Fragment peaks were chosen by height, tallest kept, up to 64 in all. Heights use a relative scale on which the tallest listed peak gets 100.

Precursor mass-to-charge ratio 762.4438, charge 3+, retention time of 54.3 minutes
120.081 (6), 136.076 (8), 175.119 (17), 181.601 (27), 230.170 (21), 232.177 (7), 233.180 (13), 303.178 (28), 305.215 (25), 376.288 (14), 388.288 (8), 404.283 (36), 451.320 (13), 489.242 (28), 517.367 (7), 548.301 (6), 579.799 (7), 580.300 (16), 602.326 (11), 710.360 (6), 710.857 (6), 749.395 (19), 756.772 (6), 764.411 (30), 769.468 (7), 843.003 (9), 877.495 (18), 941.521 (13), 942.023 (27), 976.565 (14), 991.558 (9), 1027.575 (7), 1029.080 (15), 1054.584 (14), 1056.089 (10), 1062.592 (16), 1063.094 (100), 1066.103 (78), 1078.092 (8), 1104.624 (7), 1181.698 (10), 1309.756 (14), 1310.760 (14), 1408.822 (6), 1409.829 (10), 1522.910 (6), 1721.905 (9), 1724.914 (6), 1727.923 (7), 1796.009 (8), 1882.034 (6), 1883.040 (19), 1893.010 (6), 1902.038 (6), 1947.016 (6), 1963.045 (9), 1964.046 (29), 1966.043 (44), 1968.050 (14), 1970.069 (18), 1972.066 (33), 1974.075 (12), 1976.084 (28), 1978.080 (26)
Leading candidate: [+304.2071]-VSGSELVQK[+304.2071]FIGEGAR
Assignment confidence: secure
Modifications: a TMTpro tag on the N-terminus and a TMTpro tag on K9
Chemical formula: C89[13C]14H171N23[15N]4O30
Share of listed intensity explained: 34%
Cleavages seen: 10 of 15
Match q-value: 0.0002
Protein: 26S proteasome regulatory subunit 8 (Psmc5, P62196)
Residues: 214-229
Protein's organism: Mus musculus
Stretches of unproven order: S2-E5, G12-E13, G14-A15
Fragment annotation:
- 120.081: F immonium
- 175.119: y1
- 303.178: y3
- 305.215: intact tag
- 376.288: a1
- 404.283: b1
- 489.242: y5
- 602.326: y6
- 749.395: y7
- 756.772: p-NH3+++
- 764.411: b5
- 877.495: b6
- 941.521: y15++
- 942.023: y15++ 13C
- 976.565: b7
- 1104.624: b8
- 1181.698: y8
- 1309.756: y9
- 1310.760: y9 13C
- 1408.822: y10
- 1409.829: y10 13C
- 1882.034: y15

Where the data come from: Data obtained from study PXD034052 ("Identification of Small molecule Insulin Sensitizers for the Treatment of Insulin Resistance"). Sampled organism(s): Mus musculus. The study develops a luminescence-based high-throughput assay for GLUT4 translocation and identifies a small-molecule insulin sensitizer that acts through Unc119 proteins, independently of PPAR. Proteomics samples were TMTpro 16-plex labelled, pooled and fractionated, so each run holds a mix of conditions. Recorded for this sample: multiplex: pooled TMTpro-16plex channels of mixed experimental conditions. The digestion used trypsin. For these measurements the instrument was Orbitrap Eclipse and fragmentation was done by HCD.